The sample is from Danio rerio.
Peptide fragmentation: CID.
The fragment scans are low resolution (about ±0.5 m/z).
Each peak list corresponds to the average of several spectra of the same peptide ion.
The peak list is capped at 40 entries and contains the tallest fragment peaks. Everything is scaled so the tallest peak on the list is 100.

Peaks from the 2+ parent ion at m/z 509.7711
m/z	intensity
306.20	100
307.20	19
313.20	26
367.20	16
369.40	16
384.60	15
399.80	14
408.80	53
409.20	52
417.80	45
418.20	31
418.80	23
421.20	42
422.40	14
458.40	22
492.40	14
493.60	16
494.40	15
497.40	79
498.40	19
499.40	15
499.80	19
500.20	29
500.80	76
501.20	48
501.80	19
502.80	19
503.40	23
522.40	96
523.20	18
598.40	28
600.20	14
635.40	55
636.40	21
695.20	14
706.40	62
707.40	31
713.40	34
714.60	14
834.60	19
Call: LAQALTDMR (0.99)
Modifications: none
Chemical formula: C42H75N13O14S
Calculated monoisotopic mass: 1017.5277 Da
Matched intensity: 60%
Cleavages seen: 6 of 8
Assigned peaks:
306.20	y2+
522.40	y4+
497.40	b5+
500.80	precursor-H2O++
706.40	y6+
635.40	y5+
417.80	y7++
421.20	y3+
713.40	b7+
707.40	y6+ iso1
598.40	b6+
313.20	b3+
636.40	y5+ iso1
498.40	b5+ iso1
834.60	y7+
367.20	b4-NH3+
714.60	b7+ iso1
422.40	y3+ iso1